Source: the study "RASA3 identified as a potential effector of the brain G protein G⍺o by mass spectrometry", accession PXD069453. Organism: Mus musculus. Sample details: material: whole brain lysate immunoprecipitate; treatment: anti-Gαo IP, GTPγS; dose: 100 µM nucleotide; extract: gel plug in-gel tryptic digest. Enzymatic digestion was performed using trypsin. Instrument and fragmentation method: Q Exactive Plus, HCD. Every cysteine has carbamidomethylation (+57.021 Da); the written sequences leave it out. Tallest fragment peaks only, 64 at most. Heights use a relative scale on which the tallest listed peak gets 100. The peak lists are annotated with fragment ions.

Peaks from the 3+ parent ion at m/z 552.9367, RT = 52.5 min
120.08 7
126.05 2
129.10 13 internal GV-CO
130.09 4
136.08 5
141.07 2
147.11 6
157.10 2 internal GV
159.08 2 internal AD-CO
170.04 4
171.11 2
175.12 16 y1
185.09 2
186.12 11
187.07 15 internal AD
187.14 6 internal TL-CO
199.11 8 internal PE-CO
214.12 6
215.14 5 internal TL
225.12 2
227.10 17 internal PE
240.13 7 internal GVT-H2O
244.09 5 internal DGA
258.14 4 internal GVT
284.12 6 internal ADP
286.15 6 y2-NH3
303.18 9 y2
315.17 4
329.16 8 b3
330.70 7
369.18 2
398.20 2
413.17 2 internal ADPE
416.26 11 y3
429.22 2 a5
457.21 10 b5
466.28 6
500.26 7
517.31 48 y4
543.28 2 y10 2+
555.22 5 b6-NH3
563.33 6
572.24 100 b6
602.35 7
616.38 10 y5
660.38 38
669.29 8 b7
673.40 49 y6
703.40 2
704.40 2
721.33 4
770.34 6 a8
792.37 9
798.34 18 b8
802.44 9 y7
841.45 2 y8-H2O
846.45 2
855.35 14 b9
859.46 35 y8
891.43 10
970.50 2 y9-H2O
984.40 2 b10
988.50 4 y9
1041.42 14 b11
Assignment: RGDGADPEGEGVTLQR
ID confidence: 0.99
Mods: none
Elemental formula: C66H109N23O27
Theoretical neutral mass: 1655.7863 Da
Precursor error: +1.2 ppm
Explained intensity: 75%
Bond coverage: 12 of 15
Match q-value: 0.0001
Source protein: Large neutral amino acids transporter small subunit 1 (Slc7a5, Q9Z127)
Observed mass: 1655.788 Da